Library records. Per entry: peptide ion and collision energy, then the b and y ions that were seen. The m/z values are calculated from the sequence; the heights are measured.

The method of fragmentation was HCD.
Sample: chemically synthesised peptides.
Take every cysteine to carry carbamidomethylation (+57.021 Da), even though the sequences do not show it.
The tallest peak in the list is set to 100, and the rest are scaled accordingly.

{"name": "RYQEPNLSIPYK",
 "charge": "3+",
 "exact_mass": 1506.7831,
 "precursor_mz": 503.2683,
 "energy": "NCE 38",
 "productMz": [147.113, 204.118, 224.619, 310.176, 320.172, 407.229, 448.230, 451.230, 520.313, 577.273, 607.345, 674.326, 720.429, 788.369, 834.472, 931.525, 988.485],
 "i": [22, 2, 3, 26, 20, 100, 38, 2, 10, 59, 13, 2, 7, 33, 4, 1, 2],
 "label": ["y1", "y3++", "b3++", "y2", "b2", "y3", "b3", "b7++", "y4", "b4", "y5", "b5", "y6", "b6", "y7", "y8", "b8"]}

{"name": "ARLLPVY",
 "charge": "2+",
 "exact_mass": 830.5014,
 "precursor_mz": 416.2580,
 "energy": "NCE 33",
 "productMz": [182.081, 228.146, 276.187, 281.150, 341.230, 378.202, 454.314, 551.366, 650.435],
 "i": [46, 5, 9, 1, 10, 2, 100, 7, 31],
 "label": ["y1", "b2", "b5++", "y2", "b3", "y3", "b4", "b5", "b6"]}

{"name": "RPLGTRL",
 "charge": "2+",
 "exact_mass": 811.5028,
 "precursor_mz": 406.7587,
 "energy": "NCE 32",
 "productMz": [132.102, 254.161, 328.708, 341.211, 367.245, 424.267, 446.272, 525.314, 559.356, 656.409],
 "i": [9, 9, 27, 36, 9, 9, 27, 23, 18, 100],
 "label": ["y1", "b2", "y6++", "b6++", "b3", "b4", "y4", "b5", "y5", "y6"]}

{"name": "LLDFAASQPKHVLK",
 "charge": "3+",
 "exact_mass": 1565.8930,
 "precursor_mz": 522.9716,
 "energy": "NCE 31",
 "productMz": [147.113, 227.175, 260.197, 342.202, 359.265, 468.785, 496.324, 504.303, 539.822, 560.308, 613.356, 624.419, 631.345, 654.359, 670.870, 721.472, 727.412, 936.562, 1007.600, 1078.637],
 "i": [10, 22, 13, 10, 4, 5, 7, 15, 26, 1, 27, 1, 1, 2, 100, 31, 28, 15, 9, 6],
 "label": ["y1", "b2", "y2", "b3", "y3", "y8++", "y4", "y9++", "y10++", "b5", "y11++", "y5", "b6", "b12++", "y12++", "y6", "y13++", "y8", "y9", "y10"]}

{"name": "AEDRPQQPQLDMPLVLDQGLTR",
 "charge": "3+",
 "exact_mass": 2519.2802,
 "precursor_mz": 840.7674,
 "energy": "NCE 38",
 "productMz": [175.119, 201.087, 276.167, 389.251, 413.196, 446.272, 461.723, 472.215, 525.752, 556.327, 574.331, 689.358, 697.326, 802.442, 825.385, 901.510, 922.438, 1014.594, 1050.496, 1111.647, 1242.688, 1278.607, 1357.714, 1409.648, 1470.798],
 "i": [36, 10, 8, 3, 11, 17, 7, 21, 9, 11, 100, 39, 34, 53, 89, 52, 5, 25, 15, 86, 20, 64, 12, 6, 3],
 "label": ["y1", "b2", "y2", "y3", "b7++", "y4", "b8++", "b4", "b9++", "y10++", "y5", "y6", "b6", "y7", "b7", "y8", "b8", "y9", "b9", "y10", "y11", "b11", "y12", "b12", "y13"]}

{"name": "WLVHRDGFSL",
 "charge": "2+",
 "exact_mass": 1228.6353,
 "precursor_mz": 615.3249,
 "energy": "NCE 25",
 "productMz": [110.071, 132.102, 219.134, 300.171, 366.202, 399.239, 416.209, 423.224, 432.727, 465.743, 506.262, 522.285, 536.298, 538.251, 549.778, 692.399, 694.352, 807.426, 831.411, 864.448, 930.479, 1011.516, 1043.563, 1098.548],
 "i": [2, 4, 20, 100, 2, 19, 14, 1, 4, 81, 41, 34, 14, 3, 67, 7, 26, 4, 67, 3, 83, 8, 10, 2],
 "label": ["imm H", "y1", "y2", "b2", "y3", "b3", "y7++", "y4", "b7++", "y8++", "b8++", "y9++", "b4", "y5", "b9++", "b5", "y6", "b6", "y7", "b7", "y8", "b8", "y9", "b9"]}

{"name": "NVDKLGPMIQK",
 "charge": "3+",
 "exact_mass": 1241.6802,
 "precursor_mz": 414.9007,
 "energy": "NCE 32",
 "productMz": [147.113, 194.631, 214.119, 229.124, 275.171, 308.678, 329.146, 337.189, 388.255, 457.778, 515.292, 519.296, 564.826, 570.325, 616.349, 627.346, 673.370, 786.454, 914.549, 1029.576],
 "i": [65, 5, 16, 1, 53, 55, 2, 7, 70, 28, 32, 54, 4, 3, 44, 3, 100, 53, 2, 2],
 "label": ["y1", "y3++", "b2", "b4++", "y2", "y5++", "b3", "y6++", "y3", "y8++", "y9++", "y4", "y10++", "b5", "y5", "b6", "y6", "y7", "y8", "y9"]}

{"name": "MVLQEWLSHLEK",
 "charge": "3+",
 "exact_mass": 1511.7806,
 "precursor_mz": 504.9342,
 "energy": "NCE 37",
 "productMz": [147.113, 231.116, 276.155, 307.169, 344.200, 363.711, 389.239, 456.751, 521.272, 526.298, 585.301, 601.301, 613.330, 641.843, 726.414, 912.494, 1041.536, 1169.595],
 "i": [27, 64, 18, 4, 5, 4, 31, 5, 3, 41, 3, 2, 100, 3, 55, 46, 50, 10],
 "label": ["y1", "b2", "y2", "y5++", "b3", "y6++", "y3", "y7++", "y8++", "y4", "y9++", "b5", "y5", "y10++", "y6", "y7", "y8", "y9"]}